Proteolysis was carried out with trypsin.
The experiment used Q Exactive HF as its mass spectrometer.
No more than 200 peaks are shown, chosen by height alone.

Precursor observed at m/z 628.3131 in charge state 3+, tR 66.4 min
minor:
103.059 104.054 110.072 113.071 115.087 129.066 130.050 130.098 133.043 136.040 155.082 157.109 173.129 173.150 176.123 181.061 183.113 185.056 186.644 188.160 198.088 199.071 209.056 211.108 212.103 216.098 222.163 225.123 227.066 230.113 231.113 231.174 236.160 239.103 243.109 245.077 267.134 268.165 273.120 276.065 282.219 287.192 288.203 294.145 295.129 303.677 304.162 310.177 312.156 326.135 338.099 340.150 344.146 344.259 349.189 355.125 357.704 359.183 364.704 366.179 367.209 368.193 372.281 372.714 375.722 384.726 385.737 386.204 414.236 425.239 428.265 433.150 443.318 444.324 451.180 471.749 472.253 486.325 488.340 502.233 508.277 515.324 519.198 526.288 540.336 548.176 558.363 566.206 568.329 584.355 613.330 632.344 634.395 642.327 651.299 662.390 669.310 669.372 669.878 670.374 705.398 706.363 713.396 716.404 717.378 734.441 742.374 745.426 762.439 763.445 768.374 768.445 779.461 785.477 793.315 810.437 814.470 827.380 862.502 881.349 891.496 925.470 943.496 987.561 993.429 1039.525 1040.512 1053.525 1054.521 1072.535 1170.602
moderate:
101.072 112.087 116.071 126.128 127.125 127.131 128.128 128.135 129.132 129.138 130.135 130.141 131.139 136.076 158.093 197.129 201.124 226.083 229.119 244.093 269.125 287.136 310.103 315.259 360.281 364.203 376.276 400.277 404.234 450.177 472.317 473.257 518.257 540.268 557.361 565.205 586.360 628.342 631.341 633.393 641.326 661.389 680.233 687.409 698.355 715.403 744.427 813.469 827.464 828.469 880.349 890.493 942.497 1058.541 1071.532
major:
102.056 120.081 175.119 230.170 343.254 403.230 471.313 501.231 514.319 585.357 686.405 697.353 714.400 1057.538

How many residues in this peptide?
It contains 14 residues.

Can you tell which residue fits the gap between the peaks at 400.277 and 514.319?
The match is asparagine (N): gap 114.042, residue mass 114.043.

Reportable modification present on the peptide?
Yes. Modification list: a TMT 6/10/11-plex tag on the N-terminus, deamidation on N11 and carbamidomethylation on C12.

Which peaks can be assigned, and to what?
{"175.12": "y1", "450.18": "y3", "565.21": "y4", "680.23": "y5", "793.32": "y6", "880.35": "y7", "993.43": "y8", "287.19": "b1", "400.28": "b2", "514.32": "b3", "661.39": "b4", "762.44": "b5", "890.49": "b6", "157.11": "y1-H2O", "158.09": "y1-NH3", "273.12": "y2-NH3", "433.15": "y3-NH3", "548.18": "y4-NH3", "744.43": "b5-H2O", "372.28": "a2", "486.33": "a3", "633.39": "a4", "734.44": "a5", "862.50": "a6", "344.15": "IDN(+0.98) internal", "101.07": "imm(Q)", "112.09": "imm(R-NH3)", "120.08": "imm(F)", "133.04": "imm(C(cam))", "230.17": "intact tag", "126.13": "reporter", "127.13": "reporter", "127.13": "reporter", "128.13": "reporter", "128.14": "reporter", "129.13": "reporter", "129.14": "reporter", "130.14": "reporter", "130.14": "reporter", "131.14": "reporter", "176.12": "y1 iso1", "231.17": "intact tag iso1", "451.18": "y3 iso1", "515.32": "b3 iso1", "566.21": "y4 iso1", "634.40": "a4 iso1", "662.39": "b4 iso1", "745.43": "b5-H2O iso1", "763.45": "b5 iso1", "881.35": "y7 iso1", "891.50": "b6 iso1"}

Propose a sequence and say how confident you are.
  (+229.16)-GINFTQLSIDN(+0.98)C(+57.02)DR (prob. 0.99)

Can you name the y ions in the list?
y1, y3, y4, y5, y6, y7 and y8.

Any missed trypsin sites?
None present.

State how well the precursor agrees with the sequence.
The mass error is +4.3 ppm, as the calculated m/z is 628.3104.